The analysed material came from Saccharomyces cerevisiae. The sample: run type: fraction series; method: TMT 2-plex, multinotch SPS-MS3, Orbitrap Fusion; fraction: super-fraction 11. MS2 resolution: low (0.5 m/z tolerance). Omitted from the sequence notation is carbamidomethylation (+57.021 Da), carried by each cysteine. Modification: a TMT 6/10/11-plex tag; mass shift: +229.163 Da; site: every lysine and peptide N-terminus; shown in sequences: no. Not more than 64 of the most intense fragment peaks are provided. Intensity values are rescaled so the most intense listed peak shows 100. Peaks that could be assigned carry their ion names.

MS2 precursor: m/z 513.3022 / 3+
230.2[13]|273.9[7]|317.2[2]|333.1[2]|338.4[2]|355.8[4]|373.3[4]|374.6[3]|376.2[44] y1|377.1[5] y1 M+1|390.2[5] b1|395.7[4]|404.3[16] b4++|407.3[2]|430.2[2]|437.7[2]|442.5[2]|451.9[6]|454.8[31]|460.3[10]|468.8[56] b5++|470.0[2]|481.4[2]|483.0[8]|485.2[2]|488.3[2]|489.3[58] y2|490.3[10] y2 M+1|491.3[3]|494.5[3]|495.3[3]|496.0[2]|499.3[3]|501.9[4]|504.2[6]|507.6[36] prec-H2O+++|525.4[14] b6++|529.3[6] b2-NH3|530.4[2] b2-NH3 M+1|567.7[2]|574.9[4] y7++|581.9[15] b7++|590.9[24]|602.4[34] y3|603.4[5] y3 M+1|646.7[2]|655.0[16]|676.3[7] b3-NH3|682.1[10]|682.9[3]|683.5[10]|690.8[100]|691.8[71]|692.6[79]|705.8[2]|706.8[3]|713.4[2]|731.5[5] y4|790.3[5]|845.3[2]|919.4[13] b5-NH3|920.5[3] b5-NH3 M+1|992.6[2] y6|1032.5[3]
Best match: CRFNELLK
Confidence in the match: 99%
Next best: -
Modifications: only the fixed ones | Formula: C63[13C]8H118N16[15N]2O17S | Precursor mass error: -0.3 ppm | Matched intensity: 42% | Backbone bonds with an ion: 6 of 7 | From protein: Prolyl 3,4-dihydroxylase TPA1 (TPA1, P40032) | Organism: Saccharomyces cerevisiae | Precursor neutral mass: 1536.885 Da